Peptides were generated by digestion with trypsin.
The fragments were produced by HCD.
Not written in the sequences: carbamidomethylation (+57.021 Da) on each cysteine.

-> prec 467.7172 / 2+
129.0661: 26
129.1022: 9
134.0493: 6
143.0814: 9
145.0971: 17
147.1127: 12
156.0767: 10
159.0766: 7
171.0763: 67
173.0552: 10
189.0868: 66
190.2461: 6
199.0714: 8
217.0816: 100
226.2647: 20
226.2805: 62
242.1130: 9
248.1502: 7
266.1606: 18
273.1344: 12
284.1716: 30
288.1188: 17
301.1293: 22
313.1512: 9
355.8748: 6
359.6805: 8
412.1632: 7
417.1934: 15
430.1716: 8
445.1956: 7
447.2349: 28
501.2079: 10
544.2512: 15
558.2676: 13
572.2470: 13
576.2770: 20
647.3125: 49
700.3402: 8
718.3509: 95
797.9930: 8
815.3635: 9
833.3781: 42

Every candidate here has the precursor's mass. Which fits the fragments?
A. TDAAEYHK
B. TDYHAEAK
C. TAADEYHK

A: TDAAEYHK. Number of matched b and y ions: 11 for A, 6 for B and 6 for C.

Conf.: 0.99
Peak annotations: y1-H2O at 129.1022, internal-AA at 143.0814, y1 at 147.1127, a2 at 189.0868, b2-H2O at 199.0714, b2 at 217.0816, y2-H2O at 266.1606, internal-YH-CO at 273.1344, y2 at 284.1716, b3 at 288.1188, internal-YH at 301.1293, y6^2 at 359.6805, internal-EYH-H2O at 412.1632, y7^2 at 417.1934, internal-EYH at 430.1716, y3 at 447.2349, internal-AEYH at 501.2079, y4-H2O at 558.2676, y4 at 576.2770, y5 at 647.3125, y6-H2O at 700.3402, y6 at 718.3509, y7-H2O at 815.3635, y7 at 833.3781